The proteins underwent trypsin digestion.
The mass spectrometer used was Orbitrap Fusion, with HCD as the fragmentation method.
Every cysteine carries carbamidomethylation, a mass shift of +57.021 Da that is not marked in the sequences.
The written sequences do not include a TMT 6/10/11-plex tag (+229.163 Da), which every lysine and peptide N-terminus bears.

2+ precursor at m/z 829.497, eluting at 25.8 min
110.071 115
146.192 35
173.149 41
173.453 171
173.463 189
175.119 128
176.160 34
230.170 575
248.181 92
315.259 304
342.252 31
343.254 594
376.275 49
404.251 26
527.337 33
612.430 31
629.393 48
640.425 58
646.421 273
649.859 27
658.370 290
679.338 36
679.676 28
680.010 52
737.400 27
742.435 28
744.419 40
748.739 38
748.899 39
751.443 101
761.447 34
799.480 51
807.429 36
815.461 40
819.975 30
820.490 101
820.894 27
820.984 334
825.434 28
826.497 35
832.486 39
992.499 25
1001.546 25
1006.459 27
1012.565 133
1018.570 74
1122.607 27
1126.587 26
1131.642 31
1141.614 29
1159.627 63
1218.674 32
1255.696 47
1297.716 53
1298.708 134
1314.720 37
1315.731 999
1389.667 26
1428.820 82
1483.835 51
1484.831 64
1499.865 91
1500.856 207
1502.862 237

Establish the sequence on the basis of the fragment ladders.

Neutral precursor mass: 1656.979 Da, from m/z 829.497 at charge 2+.

For the y series, read from the C-terminus and start from water plus a proton (19.018):
y1 175.119: +156.101 = R
y3 646.421: +471.302 = maybe K(+229.16) + N; order not shown
y4 761.447: +115.026 = D
y5 832.486: +71.039 = A
y6 1018.570: +186.084 = W
y7 1131.642: +113.072 = L/I
y8 1218.674: +87.032 = S
y9 1315.731: +97.057 = P
MH+ - last y ion: 342.26 = L/I with the terminal +229.16

Stepping through the b ions from the N-terminus, beginning from a proton (1.007):
b1 343.254: +342.247 = L/I with the terminal +229.16
b3 527.337: +184.083 = maybe P + S; order not shown
b4 640.425: +113.088 = L/I
b5 826.497: +186.072 = W
b? 1012.565: +186.068 = maybe W, or A + D, or E + G; order not shown
Gap from the last b ion to MH+ - H2O: 627.41 = an open gap

Combined: LPSLWAD[gap 471.302]R. These steps give only the mass of each gap. L = Leu or Ile.

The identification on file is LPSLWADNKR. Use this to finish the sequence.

471.302 Da is NK[TMT6plex], whose residues add up to 471.301.
Peptide mass: 1656.972 Da (calculated).

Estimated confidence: almost certain
Fragment assignments:
1315.731: y9
343.254: b1
230.170: whole tag
820.984: precursor-17^2+
315.259: a1
658.370: y9^2+
646.421: y3
1298.708: y9-17
1012.565: b7
175.119: y1
820.490: precursor-18^2+
1018.570: y6
640.425: b4
1297.716: y9-18
629.393: y3-17
815.461: y5-17
744.419: y4-17
832.486: y5
826.497: b5
761.447: y4
527.337: b3
1218.674: y8
612.430: a4
1131.642: y7
742.435: b9^2+
649.859: y9-17^2+
1001.546: y6-17